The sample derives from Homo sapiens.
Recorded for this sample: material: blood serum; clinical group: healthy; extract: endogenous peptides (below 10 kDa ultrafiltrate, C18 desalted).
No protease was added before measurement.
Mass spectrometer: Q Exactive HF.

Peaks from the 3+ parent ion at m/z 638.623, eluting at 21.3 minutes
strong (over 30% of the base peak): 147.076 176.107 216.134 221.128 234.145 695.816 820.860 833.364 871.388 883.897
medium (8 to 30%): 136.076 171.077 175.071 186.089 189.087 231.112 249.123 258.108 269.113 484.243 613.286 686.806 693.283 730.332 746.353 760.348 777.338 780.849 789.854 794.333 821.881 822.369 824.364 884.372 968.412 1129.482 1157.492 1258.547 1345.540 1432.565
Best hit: FTSSTSYNRGDSTFESK
Probability: 90%
Could also be: none in contention
PTMs: none | Molecular formula: C81H120N22O32 | Theoretical neutral mass: 1912.8439 Da | Matched intensity: 54% | Bond coverage: 6 of 16 | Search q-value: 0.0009 | Stretches of unproven order: S4-T5, S6-E15
Explained peaks: [(136.08, "imm Y"), (147.08, "internal SS-CO"), (171.08, "internal TS-H2O"), (175.07, "internal SS"), (189.09, "internal TS"), (216.13, "y2-H2O"), (221.13, "a2"), (231.11, "b2-H2O"), (234.15, "y2"), (249.12, "b2"), (686.81, "y12-H2O(2+)"), (695.82, "y12(2+)"), (780.85, "y14-H2O(2+)"), (789.85, "y14(2+)"), (824.36, "y15-H2O(2+)"), (833.36, "y15(2+)"), (883.90, "y16(2+)"), (884.37, "b16(2+)")]